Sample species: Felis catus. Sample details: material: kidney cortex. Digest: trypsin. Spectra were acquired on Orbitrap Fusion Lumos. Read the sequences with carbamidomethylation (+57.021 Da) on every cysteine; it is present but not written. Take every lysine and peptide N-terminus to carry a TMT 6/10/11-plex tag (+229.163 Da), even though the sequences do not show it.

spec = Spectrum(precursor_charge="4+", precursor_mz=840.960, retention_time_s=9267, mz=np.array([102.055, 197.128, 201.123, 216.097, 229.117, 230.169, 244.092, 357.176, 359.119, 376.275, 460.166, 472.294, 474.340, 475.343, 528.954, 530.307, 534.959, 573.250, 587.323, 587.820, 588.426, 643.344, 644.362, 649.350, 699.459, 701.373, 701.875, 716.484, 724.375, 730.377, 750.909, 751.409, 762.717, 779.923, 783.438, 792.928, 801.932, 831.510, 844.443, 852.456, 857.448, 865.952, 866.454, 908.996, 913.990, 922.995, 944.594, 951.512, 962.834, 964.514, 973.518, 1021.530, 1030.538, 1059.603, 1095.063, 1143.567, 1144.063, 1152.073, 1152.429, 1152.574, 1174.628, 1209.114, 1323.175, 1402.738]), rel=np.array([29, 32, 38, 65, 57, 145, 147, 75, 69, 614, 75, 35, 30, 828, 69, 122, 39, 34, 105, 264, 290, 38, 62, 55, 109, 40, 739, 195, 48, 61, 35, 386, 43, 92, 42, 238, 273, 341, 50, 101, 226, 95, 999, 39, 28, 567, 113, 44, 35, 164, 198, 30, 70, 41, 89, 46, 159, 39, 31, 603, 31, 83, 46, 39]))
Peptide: LEDKDDLDVTELTNEDLLDQLVK, probability 99%
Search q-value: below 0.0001; Protein match: Thymopoietin (TMPO, A0ABI7Z603); Order taken from the database: L1-E2, K4-D5
Peak assignments: y1 376.275; y2 475.343; y3 588.426; y4 716.484; y5 831.510; b2 472.294; b3 587.323; b5 1059.603; b5++ 530.307; b6 1174.628; b6++ 587.820; b7++ 644.362; b8 1402.738; b8++ 701.875; b9++ 751.409; b10++ 801.932; b11++ 866.454; b12++ 922.995; b13++ 973.518; b14++ 1030.538; b15++ 1095.063; b16++ 1152.574; b17++ 1209.114; b19++ 1323.175; y4-NH3 699.459; b10-H2O++ 792.928; b11-H2O++ 857.448; b12-H2O++ 913.990; b13-H2O++ 964.514; b14-H2O++ 1021.530; b16-H2O++ 1143.567; b16-NH3++ 1144.063; VT internal 201.123; TN internal 216.097; DL internal 229.117; NE internal 244.092; LDQ internal 357.176; NED internal 359.119; TNED internal 460.166; imm. E 102.055; tag ion 230.169